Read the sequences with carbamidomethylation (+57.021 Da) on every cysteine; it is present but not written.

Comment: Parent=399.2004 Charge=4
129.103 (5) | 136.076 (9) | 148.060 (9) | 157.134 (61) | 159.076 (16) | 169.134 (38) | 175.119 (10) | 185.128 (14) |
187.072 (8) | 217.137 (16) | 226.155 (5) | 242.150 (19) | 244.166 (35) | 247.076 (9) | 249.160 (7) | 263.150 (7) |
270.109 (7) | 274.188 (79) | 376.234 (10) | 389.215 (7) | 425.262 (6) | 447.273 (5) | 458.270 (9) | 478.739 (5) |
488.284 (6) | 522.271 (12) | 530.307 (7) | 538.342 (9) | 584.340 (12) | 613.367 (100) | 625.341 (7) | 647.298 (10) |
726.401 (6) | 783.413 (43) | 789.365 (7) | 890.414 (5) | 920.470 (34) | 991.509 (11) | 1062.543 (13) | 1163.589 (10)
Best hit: LMDATAAHGTHVDVR
Confidence in the match: 0.99
Elemental formula: C66H108N22O22S | Theoretical neutral mass: 1592.7729 Da | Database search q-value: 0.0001 | From protein: Leucine-rich PPR motif-containing protein, mitochondrial-like (LOC113501818, A0A7E5WDZ9) | Position in protein: 809-823 | Protein's organism: Trichoplusia ni
Interpreted peaks: [(274.188, "y2"), (783.413, "y7"), (920.470, "y8"), (217.137, "a2"), (1062.543, "y10"), (991.509, "y9"), (175.119, "y1"), (1163.589, "y11"), (389.215, "y3"), (625.341, "y5"), (488.284, "y4")]

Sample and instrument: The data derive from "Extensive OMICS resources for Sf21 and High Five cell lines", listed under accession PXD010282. Species listed for the study: Spodoptera frugiperda and Trichoplusia ni. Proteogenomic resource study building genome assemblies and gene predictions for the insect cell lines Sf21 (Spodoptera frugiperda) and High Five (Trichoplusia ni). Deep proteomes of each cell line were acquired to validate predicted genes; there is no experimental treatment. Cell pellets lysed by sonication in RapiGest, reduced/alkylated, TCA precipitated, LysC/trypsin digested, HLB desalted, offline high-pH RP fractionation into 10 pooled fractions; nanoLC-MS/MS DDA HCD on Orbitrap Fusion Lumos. Sample conditions: strain: High Five; material: cells; extract: tryptic peptides, high pH reversed-phase prefractionated; method: MaxQuant Andromeda peak list, HCD FTMS. enzyme=trypsin. Charge deconvolution was applied to those fragments whose charge was readable.